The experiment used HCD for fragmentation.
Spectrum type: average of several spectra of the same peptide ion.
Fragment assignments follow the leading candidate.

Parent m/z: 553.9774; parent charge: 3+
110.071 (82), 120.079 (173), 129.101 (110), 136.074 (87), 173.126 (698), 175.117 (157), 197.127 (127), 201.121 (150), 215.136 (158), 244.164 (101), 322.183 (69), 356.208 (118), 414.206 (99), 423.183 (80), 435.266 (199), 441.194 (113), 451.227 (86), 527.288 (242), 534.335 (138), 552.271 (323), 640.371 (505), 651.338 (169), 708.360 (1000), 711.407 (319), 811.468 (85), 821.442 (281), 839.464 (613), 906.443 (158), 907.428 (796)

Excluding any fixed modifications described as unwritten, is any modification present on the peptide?
No modification to report.

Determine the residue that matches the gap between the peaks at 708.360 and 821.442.
A difference of 113.082 is observed; it matches leucine or isoleucine (L/I), residue mass 113.084.

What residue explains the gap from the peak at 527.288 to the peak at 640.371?
The gap comes to 113.083. The residue that fits is leucine or isoleucine (L/I), residue mass 113.084.

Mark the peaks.
  175.117 y1
  451.227 y3
  552.271 y4
  651.338 y5
  708.360 y6
  821.442 y7
  414.206 b3
  527.288 b4
  640.371 b5
  711.407 b6
  356.208 b6²⁺
  839.464 b7
  811.468 a7
  173.126 int VT-CO
  201.121 int VT
  120.079 F immonium

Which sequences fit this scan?
1) RQELLAQLGVTFER - 99%

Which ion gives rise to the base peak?
The peak at m/z 708.360 is assigned to y6, which represents the last 6 residues (GVTFER), charge 1+.

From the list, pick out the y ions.
y1, y3, y4, y5, y6 and y7.